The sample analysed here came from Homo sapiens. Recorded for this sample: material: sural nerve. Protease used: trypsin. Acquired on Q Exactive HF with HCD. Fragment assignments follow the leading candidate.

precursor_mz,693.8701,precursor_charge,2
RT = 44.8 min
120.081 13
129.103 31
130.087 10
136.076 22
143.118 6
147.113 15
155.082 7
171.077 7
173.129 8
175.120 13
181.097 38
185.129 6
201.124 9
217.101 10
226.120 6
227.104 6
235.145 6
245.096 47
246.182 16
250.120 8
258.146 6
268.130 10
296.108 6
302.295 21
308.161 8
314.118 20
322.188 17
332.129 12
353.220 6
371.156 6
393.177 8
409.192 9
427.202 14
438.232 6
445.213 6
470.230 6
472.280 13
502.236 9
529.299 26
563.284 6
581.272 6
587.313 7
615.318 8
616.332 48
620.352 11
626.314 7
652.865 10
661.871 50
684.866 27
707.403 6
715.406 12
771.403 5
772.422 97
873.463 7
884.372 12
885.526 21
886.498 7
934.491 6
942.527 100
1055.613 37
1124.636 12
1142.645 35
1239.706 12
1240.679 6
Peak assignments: 942.527 = y10; 772.422 = y8; 661.871 = prec-CH4SO++; 616.332 = y6; 245.096 = b2; 181.097 = b2-CH4SO; 1055.613 = y11; 1142.645 = y12; 129.103 = y1-H2O; 684.866 = prec-H2O++; 529.299 = y5; 314.118 = b3-H2O; 246.182 = y2; 147.113 = y1; 427.202 = b4-H2O; 472.280 = y4; 715.406 = y7; 1124.636 = y12-H2O; 332.129 = b3; 1239.706 = y13; 620.352 = y13++; 217.101 = a2; 268.130 = b3-CH4SO; 130.087 = y1-NH3; 201.124 = SL internal; 502.236 = b5; 615.318 = b6; 173.129 = SL-CO internal; 155.082 = GP internal; 445.213 = b4; 258.146 = SLG internal; 371.156 = SGPE internal; 227.104 = PE internal; 771.403 = b8
Putative peptide: M[+15.9949]PSLGIGVSGPEVK (prob. 99%)
Modifications: oxidation on M1
Chemical formula: C60H103N15O20S
Precursor mass error: +2.3 ppm
Intensity explained: 74%
Cleavages seen: 12 of 13
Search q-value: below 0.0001
Organism: Homo sapiens
Precursor neutral mass: 1385.726 Da
Order not shown by the fragments: P11-E12